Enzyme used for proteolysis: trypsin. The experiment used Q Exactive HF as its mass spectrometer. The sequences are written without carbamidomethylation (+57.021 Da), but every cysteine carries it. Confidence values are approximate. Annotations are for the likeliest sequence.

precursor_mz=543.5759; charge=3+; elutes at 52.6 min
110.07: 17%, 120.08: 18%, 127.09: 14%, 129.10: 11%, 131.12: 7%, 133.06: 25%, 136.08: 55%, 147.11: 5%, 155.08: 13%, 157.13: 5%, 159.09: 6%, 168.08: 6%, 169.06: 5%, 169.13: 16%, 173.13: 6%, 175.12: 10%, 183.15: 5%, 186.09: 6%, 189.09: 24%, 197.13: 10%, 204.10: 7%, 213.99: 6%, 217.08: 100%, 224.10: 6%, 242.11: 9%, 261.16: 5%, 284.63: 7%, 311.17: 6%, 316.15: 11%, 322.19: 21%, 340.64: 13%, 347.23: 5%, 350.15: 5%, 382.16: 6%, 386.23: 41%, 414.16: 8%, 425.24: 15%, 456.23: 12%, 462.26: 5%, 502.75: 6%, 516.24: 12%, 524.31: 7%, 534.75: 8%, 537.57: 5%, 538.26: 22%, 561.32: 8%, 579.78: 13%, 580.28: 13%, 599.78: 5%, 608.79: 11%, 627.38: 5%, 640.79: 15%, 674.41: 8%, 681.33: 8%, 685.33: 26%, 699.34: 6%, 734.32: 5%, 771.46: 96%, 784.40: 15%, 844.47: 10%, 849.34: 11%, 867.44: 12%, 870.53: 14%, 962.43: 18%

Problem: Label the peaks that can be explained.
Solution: y1 at 175.12; y2 at 322.19; y4 at 538.26; y5 at 685.33; y6 at 784.40; y8++ at 534.75; y10++ at 640.79; b2 at 186.09; y7-CH4SO at 867.44; y8-CH4SO++ at 502.75; y10-CH4SO++ at 608.79; b2-H2O at 168.08; b2-NH3 at 169.06; b6-H2O++ at 340.64; b7-H2O++ at 414.16; precursor-H2O+++ at 537.57; int. PDH at 350.15; imm(H) at 110.07; imm(F) at 120.08; imm(Y) at 136.08

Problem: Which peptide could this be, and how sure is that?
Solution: QGYPDHM(+15.99)VFSEFR 99%
Probable co-eluting peptide: SEVPLVDVTK [z=2] - y1 at 147.11; b2 at 217.08; b3 at 316.15; y3 at 347.23; y4 at 462.26; y5 at 561.32; y6 at 674.41; y7 at 771.46; y8 at 870.53